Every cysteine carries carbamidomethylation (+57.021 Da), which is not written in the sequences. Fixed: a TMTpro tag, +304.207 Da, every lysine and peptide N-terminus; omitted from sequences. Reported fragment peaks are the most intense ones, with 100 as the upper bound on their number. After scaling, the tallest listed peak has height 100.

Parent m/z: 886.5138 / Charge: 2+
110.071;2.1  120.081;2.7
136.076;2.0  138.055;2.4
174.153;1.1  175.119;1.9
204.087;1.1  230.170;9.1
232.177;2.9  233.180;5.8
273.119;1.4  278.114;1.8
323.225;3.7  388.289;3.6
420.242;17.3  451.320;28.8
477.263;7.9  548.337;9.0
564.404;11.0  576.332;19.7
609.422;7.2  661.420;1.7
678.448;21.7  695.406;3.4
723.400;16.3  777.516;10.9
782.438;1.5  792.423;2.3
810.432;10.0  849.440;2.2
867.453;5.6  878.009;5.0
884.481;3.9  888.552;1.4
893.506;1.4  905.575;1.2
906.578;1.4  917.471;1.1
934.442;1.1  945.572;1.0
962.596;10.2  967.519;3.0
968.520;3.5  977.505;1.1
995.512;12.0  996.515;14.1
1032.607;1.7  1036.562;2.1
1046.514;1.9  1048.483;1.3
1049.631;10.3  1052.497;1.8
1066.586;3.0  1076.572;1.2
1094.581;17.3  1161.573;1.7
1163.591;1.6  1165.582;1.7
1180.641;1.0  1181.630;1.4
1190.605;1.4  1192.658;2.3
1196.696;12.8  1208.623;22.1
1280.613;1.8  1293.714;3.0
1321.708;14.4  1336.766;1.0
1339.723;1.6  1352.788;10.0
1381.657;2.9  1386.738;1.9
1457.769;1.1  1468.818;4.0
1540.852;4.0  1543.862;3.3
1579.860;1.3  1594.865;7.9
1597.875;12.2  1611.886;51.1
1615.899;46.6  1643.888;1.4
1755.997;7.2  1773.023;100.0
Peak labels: y_1 +K = 451.320; y_2 +I = 564.404; y_3 +N = 678.448; y_4 +V = 777.516; y_5 +Q = 905.575; y_6 +G = 962.596; y_7 +S = 1049.631; y_8 +F = 1196.696; y_10 +GV = 1352.788; b_1 +N[Deamidated] = 420.242; b_2 +G = 477.263; b_3 +V = 576.332; b_4 +F = 723.400; b_5 +S = 810.432; b_6 +G = 867.453; b_7 +Q = 995.512; b_8 +V = 1094.581; b_9 +N = 1208.623; b_10 +I = 1321.708; y_3-NH3 = 661.420; y_5-NH3 = 888.552; y_6-NH3 = 945.572; y_7-NH3 = 1032.607; b_5-H2O = 792.423; b_6-H2O = 849.440; b_7-H2O = 977.505; b_8-H2O = 1076.572; b_9-H2O = 1190.605; a_3 = 548.337; a_4 = 695.406; a_5 = 782.438; a_7 = 967.519; a_8 = 1066.586; a_10 = 1293.714; precursor-NH3^2 = 878.009; int SGQ = 273.119; imm(F) = 120.081; y_5 M+1 = 906.578; a_7 M+1 = 968.520; b_7 M+1 = 996.515
Best candidate: N[Deamidated]GVFSGQVNIK (prob. 99%)
Calculated monoisotopic mass: 1771.0125 Da | Precursor mass error: +0.3 ppm | Bonds covered: 10 of 10 | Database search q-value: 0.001

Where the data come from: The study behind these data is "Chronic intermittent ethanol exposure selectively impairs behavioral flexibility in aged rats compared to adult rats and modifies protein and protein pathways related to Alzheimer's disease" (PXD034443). The origin of the sample is Rattus norvegicus. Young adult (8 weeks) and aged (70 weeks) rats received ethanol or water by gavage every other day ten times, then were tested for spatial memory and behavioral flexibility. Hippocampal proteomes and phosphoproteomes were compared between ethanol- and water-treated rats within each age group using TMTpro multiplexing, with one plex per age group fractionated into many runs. Digest: trypsin. MS/MS acquired on Q Exactive HF.